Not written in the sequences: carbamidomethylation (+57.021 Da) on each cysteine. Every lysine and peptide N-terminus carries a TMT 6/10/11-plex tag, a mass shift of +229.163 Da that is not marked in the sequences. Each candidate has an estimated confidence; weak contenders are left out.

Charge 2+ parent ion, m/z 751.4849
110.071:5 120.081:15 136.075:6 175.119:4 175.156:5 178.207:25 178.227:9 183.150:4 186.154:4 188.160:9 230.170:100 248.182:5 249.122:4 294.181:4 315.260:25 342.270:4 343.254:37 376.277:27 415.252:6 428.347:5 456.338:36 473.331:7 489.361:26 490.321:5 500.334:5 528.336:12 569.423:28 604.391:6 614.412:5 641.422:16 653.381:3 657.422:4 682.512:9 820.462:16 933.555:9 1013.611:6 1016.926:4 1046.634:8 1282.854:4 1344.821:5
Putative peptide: ILLISEDLK
Match confidence: 99%
Alternative assignments: none found
Modified residues: only the fixed ones
Elemental formula: C64[13C]8H126N12[15N]2O19
Monoisotopic mass: 1500.9533 Da
Error: +1.3 ppm
Share of listed intensity explained: 65%
Cleavages seen: 7 of 8
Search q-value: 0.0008
Neutral mass: 1500.955 Da
Stretches of unproven order: S5-E6
Fragment annotation:
110.071 5 n/a
120.081 15 n/a
136.075 6 n/a
175.119 4 n/a
175.156 5 n/a
178.207 25 n/a
178.227 9 n/a
183.150 4 n/a
186.154 4 n/a
188.160 9 n/a
230.170 100 whole tag
248.182 5 n/a
249.122 4 n/a
294.181 4 n/a
315.260 25 a1
342.270 4 n/a
343.254 37 b1
376.277 27 y1
415.252 6 n/a
428.347 5 a2
456.338 36 b2
473.331 7 n/a
489.361 26 y2
490.321 5 n/a
500.334 5 n/a
528.336 12 n/a
569.423 28 b3
604.391 6 y3
614.412 5 n/a
641.422 16 n/a
653.381 3 n/a
657.422 4 n/a
682.512 9 b4
820.462 16 y5
933.555 9 y6
1013.611 6 b7
1016.926 4 n/a
1046.634 8 y7
1282.854 4 n/a
1344.821 5 n/a

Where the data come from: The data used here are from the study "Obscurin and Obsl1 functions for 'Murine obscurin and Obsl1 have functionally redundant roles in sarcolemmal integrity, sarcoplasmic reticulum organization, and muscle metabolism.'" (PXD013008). The sample material stems from Mus musculus. Sample details: run type: fraction series; material: soleus muscle. Proteins were proteolysed with trypsin. Run on LTQ Orbitrap Elite, fragmented with HCD.